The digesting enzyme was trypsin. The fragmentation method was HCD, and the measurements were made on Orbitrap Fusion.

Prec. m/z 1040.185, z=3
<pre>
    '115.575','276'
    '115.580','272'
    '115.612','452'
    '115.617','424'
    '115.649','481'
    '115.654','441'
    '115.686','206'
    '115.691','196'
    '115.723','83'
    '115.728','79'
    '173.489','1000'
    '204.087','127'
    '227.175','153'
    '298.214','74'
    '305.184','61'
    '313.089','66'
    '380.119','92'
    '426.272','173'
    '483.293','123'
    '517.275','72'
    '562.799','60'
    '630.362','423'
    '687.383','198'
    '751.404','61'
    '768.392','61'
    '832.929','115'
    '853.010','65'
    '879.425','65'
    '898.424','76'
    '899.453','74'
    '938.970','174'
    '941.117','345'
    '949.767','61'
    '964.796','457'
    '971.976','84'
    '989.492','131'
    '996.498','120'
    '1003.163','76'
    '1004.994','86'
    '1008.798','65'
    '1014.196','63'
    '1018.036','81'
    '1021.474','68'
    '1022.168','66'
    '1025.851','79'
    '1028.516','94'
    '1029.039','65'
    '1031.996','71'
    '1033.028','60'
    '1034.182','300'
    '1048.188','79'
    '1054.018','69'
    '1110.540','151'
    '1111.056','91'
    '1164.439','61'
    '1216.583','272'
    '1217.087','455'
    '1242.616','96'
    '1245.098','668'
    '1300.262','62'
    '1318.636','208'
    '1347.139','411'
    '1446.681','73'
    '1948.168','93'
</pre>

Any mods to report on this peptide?
No modifications to list.

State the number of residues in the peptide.
Residue count: 29.

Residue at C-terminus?
Lysine, i.e. K.

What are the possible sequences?
ILAQGFGPDNQTPDYTYLKGDITAAYSAK (confident)

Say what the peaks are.
227.175,b2
298.214,b3
305.184,y3
426.272,b4
483.293,b5
562.799,y11++
630.362,b6
687.383,b7
751.404,y14++
832.929,y15++
899.453,b9
938.970,y17++
941.117,y26+++
964.796,y27+++
989.492,y18++
996.498,y10
1034.182,p-H2O+++
1110.540,y20++
1216.583,y22++
1217.087,y22++ iso1
1242.616,b12
1245.098,y23++
1318.636,y24++
1347.139,y25++
1446.681,y27++